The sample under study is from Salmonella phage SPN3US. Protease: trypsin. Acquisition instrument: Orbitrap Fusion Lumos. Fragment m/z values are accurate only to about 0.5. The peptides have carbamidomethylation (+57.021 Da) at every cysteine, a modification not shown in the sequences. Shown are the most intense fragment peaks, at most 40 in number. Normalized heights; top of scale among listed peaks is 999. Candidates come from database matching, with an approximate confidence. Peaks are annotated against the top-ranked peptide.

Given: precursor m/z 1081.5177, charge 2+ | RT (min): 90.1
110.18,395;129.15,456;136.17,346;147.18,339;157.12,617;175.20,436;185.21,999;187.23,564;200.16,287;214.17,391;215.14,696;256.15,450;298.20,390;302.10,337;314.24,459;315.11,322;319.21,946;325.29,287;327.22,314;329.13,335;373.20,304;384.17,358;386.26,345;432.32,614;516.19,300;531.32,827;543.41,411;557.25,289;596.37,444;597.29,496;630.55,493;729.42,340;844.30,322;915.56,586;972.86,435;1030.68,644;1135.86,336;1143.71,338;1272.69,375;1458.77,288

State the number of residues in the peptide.
Residues: 20.

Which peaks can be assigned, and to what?
157.12	y1-H2O
175.20	y1
187.23	a2
215.14	b2
314.24	b3
319.21	y3
432.32	y4
531.32	y5
557.25	b5
630.55	y6
729.42	y7
915.56	y9
1030.68	y10
1143.71	y11
1272.69	y12
1458.77	y14

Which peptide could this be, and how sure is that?
* DVVNEM[Oxidation]GEELDADVVVIGSR (0.99)

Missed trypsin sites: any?
None were missed.

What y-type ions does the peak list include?
y1, y3, y4, y5, y6, y7, y9, y10, y11, y12 and y14.